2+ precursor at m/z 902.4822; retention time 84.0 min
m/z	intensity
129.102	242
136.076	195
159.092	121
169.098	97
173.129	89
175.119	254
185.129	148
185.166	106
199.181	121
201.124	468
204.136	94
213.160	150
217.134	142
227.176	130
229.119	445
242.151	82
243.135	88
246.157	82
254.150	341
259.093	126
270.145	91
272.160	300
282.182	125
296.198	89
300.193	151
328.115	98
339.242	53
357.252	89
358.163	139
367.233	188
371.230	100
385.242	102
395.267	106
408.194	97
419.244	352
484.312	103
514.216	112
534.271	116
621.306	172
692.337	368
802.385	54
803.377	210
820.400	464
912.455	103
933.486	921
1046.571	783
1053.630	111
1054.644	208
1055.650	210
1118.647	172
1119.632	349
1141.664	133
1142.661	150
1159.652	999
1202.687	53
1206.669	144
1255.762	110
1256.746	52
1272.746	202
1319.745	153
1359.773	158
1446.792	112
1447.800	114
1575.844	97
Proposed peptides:
  VEESSILLLQASDMLR, firm
Mods: none
Formula: C77H134N20O27S
Error: +2.8 ppm
Share of listed intensity explained: 56%
Backbone bonds with an ion: 13 of 15
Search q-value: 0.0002
Measured neutral mass: 1802.950 Da
Order not shown by the fragments: V1-E2, M14-L15
Fragment ions: y1 at 175.119; y3 at 419.244; y4 at 534.271; y5 at 621.306; y6 at 692.337; y7 at 820.400; y8 at 933.486; y9 at 1046.571; y10 at 1159.652; y11 at 1272.746; y12 at 1359.773; y13 at 1446.792; y14 at 1575.844; b2 at 229.119; b3 at 358.163; y7-H2O at 802.385; y7-NH3 at 803.377; b5-H2O at 514.216; a2 at 201.124; internal IL-CO at 199.181; internal IL at 227.176; internal LQ at 242.151; internal EE at 259.093; y13 iso1 at 1447.800

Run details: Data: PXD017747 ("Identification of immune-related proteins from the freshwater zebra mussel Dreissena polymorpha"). Sample origin: Dreissena polymorpha. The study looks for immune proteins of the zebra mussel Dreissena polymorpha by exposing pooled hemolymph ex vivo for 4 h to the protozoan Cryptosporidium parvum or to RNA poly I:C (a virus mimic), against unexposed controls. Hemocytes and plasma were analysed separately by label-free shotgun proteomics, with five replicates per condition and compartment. The enzyme used for digestion was trypsin. Data were collected on Q Exactive HF.